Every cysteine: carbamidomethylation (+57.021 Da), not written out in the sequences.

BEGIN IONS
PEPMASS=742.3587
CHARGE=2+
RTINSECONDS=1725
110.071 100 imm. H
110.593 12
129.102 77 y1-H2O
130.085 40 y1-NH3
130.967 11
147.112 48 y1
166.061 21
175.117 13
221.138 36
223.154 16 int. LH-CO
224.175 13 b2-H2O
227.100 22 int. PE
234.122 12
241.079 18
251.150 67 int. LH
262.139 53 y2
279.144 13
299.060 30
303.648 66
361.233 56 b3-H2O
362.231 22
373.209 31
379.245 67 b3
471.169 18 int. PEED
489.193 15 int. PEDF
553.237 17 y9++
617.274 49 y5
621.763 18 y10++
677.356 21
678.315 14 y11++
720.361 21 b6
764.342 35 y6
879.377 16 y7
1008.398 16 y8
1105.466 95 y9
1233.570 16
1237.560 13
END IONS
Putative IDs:
- KLHPEDFPEEDK, 99%
Calculated monoisotopic mass: 1482.6991 Da
Share of listed intensity explained: 72%
Backbone bonds with an ion: 9 of 11
Neutral mass: 1482.703 Da

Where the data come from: Organisms in this study: Caenorhabditis elegans and Homo sapiens. Enzyme: trypsin. These are HCD spectra acquired on Q Exactive HF.